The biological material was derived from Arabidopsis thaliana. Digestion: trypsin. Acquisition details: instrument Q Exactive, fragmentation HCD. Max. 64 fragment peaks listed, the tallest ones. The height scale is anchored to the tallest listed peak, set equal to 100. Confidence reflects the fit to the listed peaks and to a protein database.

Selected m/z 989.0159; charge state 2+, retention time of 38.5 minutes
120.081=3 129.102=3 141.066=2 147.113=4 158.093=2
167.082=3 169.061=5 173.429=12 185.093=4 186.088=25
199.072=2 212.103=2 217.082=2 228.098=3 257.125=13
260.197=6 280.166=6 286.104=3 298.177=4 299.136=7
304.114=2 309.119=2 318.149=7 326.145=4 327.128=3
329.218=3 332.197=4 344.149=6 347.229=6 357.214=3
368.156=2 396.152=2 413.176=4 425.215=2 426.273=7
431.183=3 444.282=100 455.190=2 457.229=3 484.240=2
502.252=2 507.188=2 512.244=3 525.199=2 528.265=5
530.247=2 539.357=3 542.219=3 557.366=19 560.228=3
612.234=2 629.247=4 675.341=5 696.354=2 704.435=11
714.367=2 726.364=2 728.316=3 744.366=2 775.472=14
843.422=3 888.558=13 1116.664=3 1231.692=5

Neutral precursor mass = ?
Neutral mass: 1976.017 Da; formula: (m/z − 1.00728) × 2.

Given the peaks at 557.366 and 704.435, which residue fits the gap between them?
It works out to 147.069, which fits phenylalanine (F) (residue mass 147.068).

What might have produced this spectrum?
ANASSESVDEVLAFIPSLK
ID confidence: 99%

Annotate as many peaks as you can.
147.113	y1 +K
260.197	y2 +L
347.229	y3 +S
444.282	y4 +P
557.366	y5 +I
704.435	y6 +F
775.472	y7 +A
888.558	y8 +L
1116.664	y10 +EV
1231.692	y11 +D
186.088	b2 +AN
257.125	b3 +A
560.228	b6 +SSE
129.102	y1-H2O
329.218	y3-H2O
426.273	y4-H2O
539.357	y5-H2O
169.061	b2-NH3
326.145	b4-H2O
327.128	b4-NH3
413.176	b5-H2O
542.219	b6-H2O
629.247	b7-H2O
728.316	b8-H2O
158.093	a2
167.082	internal PS-H2O
185.093	internal PS
199.072	internal SE-H2O
217.082	internal SE
280.166	internal IPS-H2O
286.104	internal SSE-H2O
298.177	internal IPS
304.114	internal SSE
332.197	internal LAF
457.229	internal DEVL
120.081	imm. F